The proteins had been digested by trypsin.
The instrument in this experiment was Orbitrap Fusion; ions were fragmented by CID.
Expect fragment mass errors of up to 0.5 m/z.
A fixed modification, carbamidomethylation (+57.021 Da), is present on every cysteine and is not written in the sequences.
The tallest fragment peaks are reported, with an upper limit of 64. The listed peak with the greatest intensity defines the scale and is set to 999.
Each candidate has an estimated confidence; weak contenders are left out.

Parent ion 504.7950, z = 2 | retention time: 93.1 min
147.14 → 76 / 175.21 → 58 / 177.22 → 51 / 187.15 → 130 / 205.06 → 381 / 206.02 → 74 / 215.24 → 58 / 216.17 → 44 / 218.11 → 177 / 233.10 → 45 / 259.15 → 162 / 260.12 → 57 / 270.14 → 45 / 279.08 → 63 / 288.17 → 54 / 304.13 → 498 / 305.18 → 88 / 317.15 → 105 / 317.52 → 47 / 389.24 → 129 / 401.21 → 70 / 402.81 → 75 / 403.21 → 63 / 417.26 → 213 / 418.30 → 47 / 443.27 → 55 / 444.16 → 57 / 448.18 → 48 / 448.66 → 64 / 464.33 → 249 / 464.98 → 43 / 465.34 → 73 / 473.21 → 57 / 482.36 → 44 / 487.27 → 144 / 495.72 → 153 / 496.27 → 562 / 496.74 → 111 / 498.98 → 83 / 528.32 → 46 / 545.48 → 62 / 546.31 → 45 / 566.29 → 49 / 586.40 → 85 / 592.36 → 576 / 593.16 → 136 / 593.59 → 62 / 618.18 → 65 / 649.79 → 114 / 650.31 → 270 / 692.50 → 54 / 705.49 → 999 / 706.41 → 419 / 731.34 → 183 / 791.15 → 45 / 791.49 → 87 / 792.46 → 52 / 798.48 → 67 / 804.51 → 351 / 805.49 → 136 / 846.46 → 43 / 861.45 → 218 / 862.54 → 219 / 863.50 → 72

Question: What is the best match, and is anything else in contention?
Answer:
1. FGVLQFVAK (very high)

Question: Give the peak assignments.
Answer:
y1	147.14
a2	177.22
b2-H2O	187.15
b2	205.06
y2	218.11
b3	304.13
y3	317.15
a4	389.24
y7 2+	402.81
b4	417.26
b4 isotope	418.30
y4	464.33
p-H2O 2+	496.27
b5-NH3	528.32
y5	592.36
b6	692.50
y6	705.49
y6 isotope	706.41
b7	791.49
b7 isotope	792.46
y7	804.51
y7 isotope	805.49
y8	861.45
b8	862.54
b8 isotope	863.50

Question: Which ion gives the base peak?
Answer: Ion y6 is the peak at m/z 705.49: the last 6 residues (LQFVAK), charge 1+.

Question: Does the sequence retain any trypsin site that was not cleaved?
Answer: No site was missed.

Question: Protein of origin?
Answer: Aldehyde dehydrogenase (AB1Y20_007658, A0AB34IY75), residues 450 to 458.

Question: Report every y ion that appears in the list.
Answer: y1, y2, y3, y4, y5, y6, y7 and y8.